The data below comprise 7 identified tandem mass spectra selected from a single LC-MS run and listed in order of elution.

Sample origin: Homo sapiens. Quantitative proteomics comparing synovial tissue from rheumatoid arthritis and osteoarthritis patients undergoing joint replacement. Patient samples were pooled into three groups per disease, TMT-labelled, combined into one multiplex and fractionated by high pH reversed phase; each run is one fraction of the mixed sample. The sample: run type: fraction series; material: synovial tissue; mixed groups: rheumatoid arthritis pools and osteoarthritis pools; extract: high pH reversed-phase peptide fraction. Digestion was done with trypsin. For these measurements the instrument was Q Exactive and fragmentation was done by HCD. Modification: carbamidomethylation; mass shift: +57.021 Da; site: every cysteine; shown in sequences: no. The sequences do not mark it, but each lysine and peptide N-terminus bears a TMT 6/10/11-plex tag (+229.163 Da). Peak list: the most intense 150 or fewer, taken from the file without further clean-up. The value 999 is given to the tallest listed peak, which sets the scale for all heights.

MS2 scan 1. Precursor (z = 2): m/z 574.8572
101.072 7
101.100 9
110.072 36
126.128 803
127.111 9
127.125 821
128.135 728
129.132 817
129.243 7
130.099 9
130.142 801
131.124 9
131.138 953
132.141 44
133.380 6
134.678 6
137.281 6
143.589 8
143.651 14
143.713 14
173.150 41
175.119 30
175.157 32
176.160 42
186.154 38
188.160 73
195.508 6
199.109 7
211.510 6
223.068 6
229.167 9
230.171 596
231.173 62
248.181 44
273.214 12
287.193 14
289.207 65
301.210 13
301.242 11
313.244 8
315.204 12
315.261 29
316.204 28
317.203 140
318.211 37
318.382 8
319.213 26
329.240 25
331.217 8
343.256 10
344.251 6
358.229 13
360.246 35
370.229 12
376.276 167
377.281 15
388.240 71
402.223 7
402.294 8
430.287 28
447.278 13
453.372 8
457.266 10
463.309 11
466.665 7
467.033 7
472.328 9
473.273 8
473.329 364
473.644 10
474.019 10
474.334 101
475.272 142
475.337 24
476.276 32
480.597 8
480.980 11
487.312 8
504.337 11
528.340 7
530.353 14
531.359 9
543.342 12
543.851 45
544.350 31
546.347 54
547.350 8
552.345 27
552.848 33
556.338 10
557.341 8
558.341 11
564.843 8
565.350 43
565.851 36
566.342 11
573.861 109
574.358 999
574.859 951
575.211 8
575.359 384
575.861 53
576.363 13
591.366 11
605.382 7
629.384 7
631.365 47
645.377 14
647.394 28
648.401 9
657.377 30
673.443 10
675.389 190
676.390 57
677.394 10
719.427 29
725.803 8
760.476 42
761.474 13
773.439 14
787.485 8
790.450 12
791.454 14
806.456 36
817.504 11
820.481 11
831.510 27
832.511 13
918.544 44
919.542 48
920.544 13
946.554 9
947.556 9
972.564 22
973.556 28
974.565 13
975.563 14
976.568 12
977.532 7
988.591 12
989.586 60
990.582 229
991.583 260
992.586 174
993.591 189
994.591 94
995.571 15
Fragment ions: 376.276 -> y1 +K | 473.329 -> y2 +P | 673.443 -> y4 +VT | 760.476 -> y5 +S | 831.510 -> y6 +A | 317.203 -> b1 +S | 388.240 -> b2 +A | 475.272 -> b3 +S | 675.389 -> b5 +VT | 370.229 -> b2-H2O | 457.266 -> b3-H2O | 657.377 -> b5-H2O | 289.207 -> a1 | 360.246 -> a2 | 447.278 -> a3 | 647.394 -> a5 | 565.350 -> parent-H2O 2+ | 574.358 -> parent 2+ | 230.171 -> intact tag | 126.128 -> reporter | 127.125 -> reporter | 128.135 -> reporter | 129.132 -> reporter | 130.142 -> reporter | 131.138 -> reporter | 132.141 -> reporter 13C | 231.173 -> intact tag 13C | 377.281 -> y1 13C | 474.334 -> y2 13C | 475.337 -> y2 13C2 | 476.276 -> b3 13C | 565.851 -> parent-H2O 2+ 13C | 574.859 -> parent 2+ 13C | 575.359 -> parent 2+ 13C2 | 575.861 -> parent 2+ 13C3 | 648.401 -> a5 13C | 676.390 -> b5 13C | 677.394 -> b5 13C2 | 761.474 -> y5 13C | 832.511 -> y6 13C
Peptide call: SASVTPK with an M+1 precursor, probable, 95%
Formula: C45[13C]8H92N10[15N]2O15

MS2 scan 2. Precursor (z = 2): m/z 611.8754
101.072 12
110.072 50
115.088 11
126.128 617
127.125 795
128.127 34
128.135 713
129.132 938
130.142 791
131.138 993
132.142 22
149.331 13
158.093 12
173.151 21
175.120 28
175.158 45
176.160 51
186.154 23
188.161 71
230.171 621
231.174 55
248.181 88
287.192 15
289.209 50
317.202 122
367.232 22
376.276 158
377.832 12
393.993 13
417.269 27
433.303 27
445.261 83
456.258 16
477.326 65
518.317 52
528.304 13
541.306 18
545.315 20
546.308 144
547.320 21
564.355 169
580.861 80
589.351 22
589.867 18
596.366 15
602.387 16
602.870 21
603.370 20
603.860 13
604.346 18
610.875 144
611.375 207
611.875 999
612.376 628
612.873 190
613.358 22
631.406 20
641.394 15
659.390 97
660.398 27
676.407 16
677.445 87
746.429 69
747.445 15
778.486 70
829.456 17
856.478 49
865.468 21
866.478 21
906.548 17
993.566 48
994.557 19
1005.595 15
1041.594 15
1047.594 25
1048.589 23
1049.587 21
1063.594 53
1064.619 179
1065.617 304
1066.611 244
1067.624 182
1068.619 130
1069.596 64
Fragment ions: 376.276 -> y1 +K | 477.326 -> y2 +T | 564.355 -> y3 +S | 677.445 -> y4 +I | 778.486 -> y5 +T | 906.548 -> y6 +Q | 317.202 -> b1 +S | 445.261 -> b2 +Q | 546.308 -> b3 +T | 659.390 -> b4 +I | 746.429 -> b5 +S | 528.304 -> b3-H2O | 829.456 -> b6-H2O | 289.209 -> a1 | 417.269 -> a2 | 518.317 -> a3 | 602.870 -> parent-H2O 2+ | 611.875 -> parent 2+ | 101.072 -> imm. Q | 230.171 -> intact tag | 126.128 -> reporter | 127.125 -> reporter | 128.127 -> reporter | 128.135 -> reporter | 129.132 -> reporter | 130.142 -> reporter | 131.138 -> reporter | 132.142 -> reporter 13C | 231.174 -> intact tag 13C | 603.370 -> parent-H2O 2+ 13C | 612.376 -> parent 2+ 13C | 612.873 -> parent 2+ 13C2 | 660.398 -> b4 13C
Peptide call: SQTISTK, confident, 99%
Formula: C47[13C]8H97N11[15N]2O17

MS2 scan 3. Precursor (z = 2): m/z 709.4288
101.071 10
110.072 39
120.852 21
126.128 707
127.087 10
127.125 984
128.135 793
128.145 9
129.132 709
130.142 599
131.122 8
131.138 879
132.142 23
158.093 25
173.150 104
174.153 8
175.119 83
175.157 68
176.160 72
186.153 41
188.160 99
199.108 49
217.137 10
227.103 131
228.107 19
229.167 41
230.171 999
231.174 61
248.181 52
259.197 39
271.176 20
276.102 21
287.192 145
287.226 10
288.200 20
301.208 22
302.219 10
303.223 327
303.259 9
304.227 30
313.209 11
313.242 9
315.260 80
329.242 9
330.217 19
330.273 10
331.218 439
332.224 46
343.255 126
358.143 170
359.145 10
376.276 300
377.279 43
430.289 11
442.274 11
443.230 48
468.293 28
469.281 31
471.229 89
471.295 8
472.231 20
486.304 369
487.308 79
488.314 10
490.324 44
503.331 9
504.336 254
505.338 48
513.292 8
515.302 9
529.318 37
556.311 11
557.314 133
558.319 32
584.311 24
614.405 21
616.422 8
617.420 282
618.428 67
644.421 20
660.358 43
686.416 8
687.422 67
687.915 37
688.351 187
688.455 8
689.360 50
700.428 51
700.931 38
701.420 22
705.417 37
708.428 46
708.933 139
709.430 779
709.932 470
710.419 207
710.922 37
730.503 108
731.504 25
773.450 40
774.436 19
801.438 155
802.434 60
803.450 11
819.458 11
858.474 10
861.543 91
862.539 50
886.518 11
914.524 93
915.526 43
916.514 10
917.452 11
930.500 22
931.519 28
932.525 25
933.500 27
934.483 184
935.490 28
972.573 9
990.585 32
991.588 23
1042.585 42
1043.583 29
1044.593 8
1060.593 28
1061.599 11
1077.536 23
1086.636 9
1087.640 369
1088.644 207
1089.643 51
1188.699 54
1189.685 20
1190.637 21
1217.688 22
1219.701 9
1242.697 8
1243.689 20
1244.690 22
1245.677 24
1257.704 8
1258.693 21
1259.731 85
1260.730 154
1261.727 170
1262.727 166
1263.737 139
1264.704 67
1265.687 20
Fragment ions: 376.276 -> y1 +K | 504.336 -> y2 +Q | 617.420 -> y3 +I | 730.503 -> y4 +I | 861.543 -> y5 +M | 990.585 -> y6 +E | 1087.640 -> y7 +P | 331.218 -> b1 +T | 557.314 -> b3 +PE | 688.351 -> b4 +M | 801.438 -> b5 +I | 914.524 -> b6 +I | 1042.585 -> b7 +Q | 972.573 -> y6-H2O | 303.223 -> a1 | 529.318 -> a3 | 660.358 -> a4 | 700.428 -> parent-H2O 2+ | 709.430 -> parent 2+ | 358.143 -> PEM internal | 471.229 -> PEMI internal | 584.311 -> PEMII internal | 101.071 -> imm. Q | 230.171 -> intact tag | 126.128 -> reporter | 127.125 -> reporter | 128.135 -> reporter | 129.132 -> reporter | 130.142 -> reporter | 131.138 -> reporter | 132.142 -> reporter 13C | 231.174 -> intact tag 13C | 304.227 -> a1 13C | 332.224 -> b1 13C | 359.145 -> PEM internal 13C | 377.279 -> y1 13C | 472.231 -> PEMI internal 13C | 505.338 -> y2 13C | 558.319 -> b3 13C | 618.428 -> y3 13C | 689.360 -> b4 13C | 700.931 -> parent-H2O 2+ 13C | 709.932 -> parent 2+ 13C | 731.504 -> y4 13C | 802.434 -> b5 13C | 862.539 -> y5 13C | 915.526 -> b6 13C | 991.588 -> y6 13C | 1043.583 -> b7 13C | 1044.593 -> b7 13C2 | 1088.644 -> y7 13C | 1089.643 -> y7 13C2
Peptide call: TPEMIIQK, confident, 99%
Formula: C58[13C]8H114N12[15N]2O17S

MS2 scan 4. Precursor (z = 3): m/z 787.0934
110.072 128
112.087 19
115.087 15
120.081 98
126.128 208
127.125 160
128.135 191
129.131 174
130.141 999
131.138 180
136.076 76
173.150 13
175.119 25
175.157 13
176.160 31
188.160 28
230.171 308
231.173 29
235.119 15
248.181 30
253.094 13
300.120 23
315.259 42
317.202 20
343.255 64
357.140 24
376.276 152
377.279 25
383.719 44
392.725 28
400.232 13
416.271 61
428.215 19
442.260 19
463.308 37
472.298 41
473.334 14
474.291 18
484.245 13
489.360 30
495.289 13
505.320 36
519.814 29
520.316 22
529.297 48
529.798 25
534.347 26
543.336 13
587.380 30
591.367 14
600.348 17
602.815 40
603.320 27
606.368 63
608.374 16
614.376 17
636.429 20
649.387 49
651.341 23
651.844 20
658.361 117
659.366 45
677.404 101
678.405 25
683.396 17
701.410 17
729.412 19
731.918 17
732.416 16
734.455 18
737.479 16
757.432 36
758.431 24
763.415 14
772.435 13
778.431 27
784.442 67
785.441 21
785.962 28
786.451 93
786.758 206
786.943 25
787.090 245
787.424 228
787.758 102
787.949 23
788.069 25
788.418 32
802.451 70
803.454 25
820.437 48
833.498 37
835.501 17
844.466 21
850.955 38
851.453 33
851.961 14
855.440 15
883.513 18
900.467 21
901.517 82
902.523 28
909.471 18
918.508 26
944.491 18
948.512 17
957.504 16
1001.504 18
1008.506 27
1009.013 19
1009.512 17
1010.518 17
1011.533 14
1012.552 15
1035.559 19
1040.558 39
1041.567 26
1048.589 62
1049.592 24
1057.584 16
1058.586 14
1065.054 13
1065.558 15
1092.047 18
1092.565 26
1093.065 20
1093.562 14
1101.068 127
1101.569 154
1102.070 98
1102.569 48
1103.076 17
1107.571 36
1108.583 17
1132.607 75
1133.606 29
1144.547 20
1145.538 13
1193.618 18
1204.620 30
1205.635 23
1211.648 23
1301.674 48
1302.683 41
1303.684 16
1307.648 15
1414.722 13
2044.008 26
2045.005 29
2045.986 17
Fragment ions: 376.276 -> y1 +K | 463.308 -> y2 +S | 649.387 -> y3 +W | 778.431 -> y4 +E | 909.471 -> y5 +M | 1107.571 -> y7 +PT | 1204.620 -> y8 +P | 602.815 -> y8 2+ | 1301.674 -> y9 +P | 651.341 -> y9 2+ | 850.955 -> y13 2+ | 1008.506 -> y16 2+ +EAD | 343.255 -> b1 +L | 472.298 -> b2 +E | 543.336 -> b3 +A | 658.361 -> b4 +D | 757.432 -> b5 +V | 844.466 -> b6 +S | 1057.584 -> b8 +GR | 529.297 -> b8 2+ | 855.440 -> b14 2+ | 1040.558 -> b8-NH3 | 315.259 -> a1 | 786.758 -> parent 3+ | 400.232 -> VSGR internal | 112.087 -> imm. R-NH3 | 230.171 -> intact tag | 126.128 -> reporter | 127.125 -> reporter | 128.135 -> reporter | 129.131 -> reporter | 130.141 -> reporter | 131.138 -> reporter | 231.173 -> intact tag 13C | 377.279 -> y1 13C | 529.798 -> b8 2+ 13C | 603.320 -> y8 2+ 13C | 651.844 -> y9 2+ 13C | 659.366 -> b4 13C | 758.431 -> b5 13C | 787.090 -> parent 3+ 13C | 787.424 -> parent 3+ 13C2 | 787.758 -> parent 3+ 13C3 | 851.453 -> y13 2+ 13C | 851.961 -> y13 2+ 13C2 | 1009.013 -> y16 2+ 13C | 1009.512 -> y16 2+ 13C2 | 1041.567 -> b8-NH3 13C | 1058.586 -> b8 13C | 1108.583 -> y7 13C | 1302.683 -> y9 13C | 1303.684 -> y9 13C2
Peptide call: LEADVSGRPPPTMEWSK with an M+1 precursor, confident, 99%
Formula: C99[13C]8H170N24[15N]2O31S

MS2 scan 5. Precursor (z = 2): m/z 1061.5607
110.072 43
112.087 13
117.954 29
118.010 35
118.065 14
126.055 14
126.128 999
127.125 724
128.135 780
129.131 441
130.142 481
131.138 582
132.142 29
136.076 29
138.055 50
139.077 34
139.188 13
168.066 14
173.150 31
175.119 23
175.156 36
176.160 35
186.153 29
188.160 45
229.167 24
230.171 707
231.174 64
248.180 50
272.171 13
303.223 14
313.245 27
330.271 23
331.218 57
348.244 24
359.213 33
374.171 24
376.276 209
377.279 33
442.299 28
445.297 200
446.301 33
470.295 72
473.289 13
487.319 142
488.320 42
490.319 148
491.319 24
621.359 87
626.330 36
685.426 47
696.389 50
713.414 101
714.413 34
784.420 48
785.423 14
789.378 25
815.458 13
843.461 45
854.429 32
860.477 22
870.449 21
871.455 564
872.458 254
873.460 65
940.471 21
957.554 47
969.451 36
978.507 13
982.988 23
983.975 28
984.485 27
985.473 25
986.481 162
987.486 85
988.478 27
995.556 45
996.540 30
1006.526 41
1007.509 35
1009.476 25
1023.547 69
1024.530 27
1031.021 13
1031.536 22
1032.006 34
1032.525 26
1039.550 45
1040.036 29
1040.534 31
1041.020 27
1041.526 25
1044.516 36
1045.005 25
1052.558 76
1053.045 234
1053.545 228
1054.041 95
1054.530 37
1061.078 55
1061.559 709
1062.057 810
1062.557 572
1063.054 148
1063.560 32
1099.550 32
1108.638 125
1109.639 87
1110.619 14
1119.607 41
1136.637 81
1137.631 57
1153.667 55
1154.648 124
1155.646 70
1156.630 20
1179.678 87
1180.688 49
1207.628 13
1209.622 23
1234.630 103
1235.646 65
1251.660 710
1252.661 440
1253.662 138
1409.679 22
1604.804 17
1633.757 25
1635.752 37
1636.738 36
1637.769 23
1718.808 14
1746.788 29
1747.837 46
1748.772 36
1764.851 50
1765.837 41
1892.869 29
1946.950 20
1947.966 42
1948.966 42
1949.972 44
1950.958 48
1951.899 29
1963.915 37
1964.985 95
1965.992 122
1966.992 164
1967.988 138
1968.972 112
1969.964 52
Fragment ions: 376.276 -> y1 +K | 490.319 -> y2 +N | 621.359 -> y3 +M | 784.420 -> y4 +Y | 871.455 -> y5 +S | 986.481 -> y6 +N[+0.9840] | 331.218 -> b1 +T | 487.319 -> b2 +R | 713.414 -> b4 +PE | 860.477 -> b5 +F | 1023.547 -> b6 +Y | 1136.637 -> b7 +L | 1251.660 -> b8 +N[+0.9840] | 626.330 -> b8 2+ | 473.289 -> y2-NH3 | 854.429 -> y5-NH3 | 969.451 -> y6-NH3 | 470.295 -> b2-NH3 | 696.389 -> b4-NH3 | 843.461 -> b5-NH3 | 1006.526 -> b6-NH3 | 1119.607 -> b7-NH3 | 1234.630 -> b8-NH3 | 303.223 -> a1 | 995.556 -> a6 | 1108.638 -> a7 | 1052.558 -> parent-H2O 2+ | 1053.045 -> parent-NH3 2+ | 1061.559 -> parent 2+ | 374.171 -> PEF internal | 112.087 -> imm. R-NH3 | 136.076 -> imm. Y | 230.171 -> intact tag | 126.128 -> reporter | 127.125 -> reporter | 128.135 -> reporter | 129.131 -> reporter | 130.142 -> reporter | 131.138 -> reporter | 132.142 -> reporter 13C | 231.174 -> intact tag 13C | 377.279 -> y1 13C | 488.320 -> b2 13C | 491.319 -> y2 13C | 714.413 -> b4 13C | 785.423 -> y4 13C | 872.458 -> y5 13C | 873.460 -> y5 13C2 | 987.486 -> y6 13C | 1053.545 -> parent-NH3 2+ 13C | 1054.041 -> parent-NH3 2+ 13C2 | 1062.057 -> parent 2+ 13C | 1062.557 -> parent 2+ 13C2 | 1063.054 -> parent 2+ 13C3 | 1109.639 -> a7 13C | 1137.631 -> b7 13C | 1252.661 -> b8 13C | 1253.662 -> b8 13C2
Peptide call: TRPEFYLN[+0.9840]SYMNK, confident, 99%
Formula: C91[13C]8H150N20[15N]2O27S

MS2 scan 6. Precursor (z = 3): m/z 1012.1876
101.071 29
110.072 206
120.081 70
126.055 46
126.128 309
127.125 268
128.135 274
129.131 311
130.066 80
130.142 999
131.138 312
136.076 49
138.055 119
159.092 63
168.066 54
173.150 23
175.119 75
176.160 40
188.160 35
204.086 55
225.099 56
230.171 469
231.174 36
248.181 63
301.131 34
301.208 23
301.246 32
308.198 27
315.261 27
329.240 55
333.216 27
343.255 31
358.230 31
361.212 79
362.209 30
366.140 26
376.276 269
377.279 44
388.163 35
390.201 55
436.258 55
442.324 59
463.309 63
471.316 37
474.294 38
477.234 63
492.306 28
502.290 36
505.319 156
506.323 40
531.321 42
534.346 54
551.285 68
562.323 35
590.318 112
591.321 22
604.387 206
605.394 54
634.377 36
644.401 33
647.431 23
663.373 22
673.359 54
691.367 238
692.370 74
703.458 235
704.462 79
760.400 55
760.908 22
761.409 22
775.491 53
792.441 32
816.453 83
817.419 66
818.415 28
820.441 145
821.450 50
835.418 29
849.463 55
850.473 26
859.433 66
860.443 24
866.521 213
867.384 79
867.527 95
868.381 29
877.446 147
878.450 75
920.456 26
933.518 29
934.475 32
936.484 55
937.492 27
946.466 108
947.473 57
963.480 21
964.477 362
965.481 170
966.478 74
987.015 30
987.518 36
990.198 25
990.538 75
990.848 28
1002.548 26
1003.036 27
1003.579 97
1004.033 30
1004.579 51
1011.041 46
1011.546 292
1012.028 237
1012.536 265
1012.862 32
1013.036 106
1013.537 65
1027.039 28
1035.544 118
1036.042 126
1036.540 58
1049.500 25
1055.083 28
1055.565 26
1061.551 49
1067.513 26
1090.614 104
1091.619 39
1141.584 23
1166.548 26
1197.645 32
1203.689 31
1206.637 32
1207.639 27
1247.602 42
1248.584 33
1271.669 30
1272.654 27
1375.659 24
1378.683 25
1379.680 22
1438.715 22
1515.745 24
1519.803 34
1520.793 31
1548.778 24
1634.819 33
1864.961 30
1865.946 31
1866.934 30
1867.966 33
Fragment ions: 376.276 -> y1 +K | 505.319 -> y2 +E | 604.387 -> y3 +V | 703.458 -> y4 +V | 866.521 -> y5 +Y | 1003.579 -> y6 +H | 502.290 -> y6 2+ | 1090.614 -> y7 +S | 1203.689 -> y8 +I | 1519.803 -> y12 | 760.400 -> y12 2+ | 1634.819 -> y13 +D | 987.015 -> y16 2+ +PLQ | 1035.544 -> y17 2+ +P | 390.201 -> b1 +C | 477.234 -> b2 +S | 590.318 -> b3 +L | 691.367 -> b4 +T | 877.446 -> b5 +W | 964.477 -> b6 +S | 1271.669 -> b9 +PPL | 673.359 -> b4-H2O | 859.433 -> b5-H2O | 946.466 -> b6-H2O | 362.209 -> a1 | 562.323 -> a3 | 663.373 -> a4 | 936.484 -> a6 | 225.099 -> SH internal | 301.131 -> HY internal | 308.198 -> PPL internal | 388.163 -> SHY internal | 436.258 -> PPLQ internal | 551.285 -> PPLQD internal | 101.071 -> imm. Q | 110.072 -> imm. H | 136.076 -> imm. Y | 159.092 -> imm. W | 230.171 -> intact tag | 126.128 -> reporter | 127.125 -> reporter | 128.135 -> reporter | 129.131 -> reporter | 130.142 -> reporter | 131.138 -> reporter | 231.174 -> intact tag 13C | 377.279 -> y1 13C | 506.323 -> y2 13C | 591.321 -> b3 13C | 605.394 -> y3 13C | 692.370 -> b4 13C | 704.462 -> y4 13C | 760.908 -> y12 2+ 13C | 761.409 -> y12 2+ 13C2 | 860.443 -> b5-H2O 13C | 867.527 -> y5 13C | 878.450 -> b5 13C | 937.492 -> a6 13C | 947.473 -> b6-H2O 13C | 965.481 -> b6 13C | 966.478 -> b6 13C2 | 987.518 -> y16 2+ 13C | 1004.579 -> y6 13C | 1036.042 -> y17 2+ 13C | 1036.540 -> y17 2+ 13C2 | 1091.619 -> y7 13C
Peptide call: CSLTWSPPLQDGGSDISHYVVEK with an M+1 precursor, confident, 99%
Formula: C129[13C]8H211N31[15N]2O42S

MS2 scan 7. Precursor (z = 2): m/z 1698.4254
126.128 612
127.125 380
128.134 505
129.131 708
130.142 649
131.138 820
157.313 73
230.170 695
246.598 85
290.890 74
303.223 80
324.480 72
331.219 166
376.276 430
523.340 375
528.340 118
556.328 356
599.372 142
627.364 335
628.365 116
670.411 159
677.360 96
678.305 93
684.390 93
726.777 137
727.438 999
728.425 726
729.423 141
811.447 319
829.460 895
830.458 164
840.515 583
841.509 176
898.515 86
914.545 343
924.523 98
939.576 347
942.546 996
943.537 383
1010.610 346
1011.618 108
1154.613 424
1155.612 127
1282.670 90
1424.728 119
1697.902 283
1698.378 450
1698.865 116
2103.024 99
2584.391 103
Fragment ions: 376.276 -> y1 +K | 523.340 -> y2 +F | 670.411 -> y3 +F | 727.438 -> y4 +G | 840.515 -> y5 +I | 939.576 -> y6 +V | 1010.610 -> y7 +A | 331.219 -> b1 +T | 556.328 -> b4 +GPA | 627.364 -> b5 +A | 728.425 -> b6 +T | 829.460 -> b7 +T | 942.546 -> b8 +L | 1154.613 -> b10 +PD | 1282.670 -> b12 +GA | 1424.728 -> b14 +AA | 811.447 -> b7-H2O | 924.523 -> b8-H2O | 303.223 -> a1 | 599.372 -> a5 | 914.545 -> a8 | 230.170 -> intact tag | 126.128 -> reporter | 127.125 -> reporter | 128.134 -> reporter | 129.131 -> reporter | 130.142 -> reporter | 131.138 -> reporter | 628.365 -> b5 13C | 729.423 -> b6 13C | 830.458 -> b7 13C | 1011.618 -> y7 13C | 1155.612 -> b10 13C
Peptide call: TGPAATTLPDGAAAESLVESSEVAVIGFFK with an M+2 precursor, confident, 99%
Formula: C147[13C]8H247N33[15N]2O49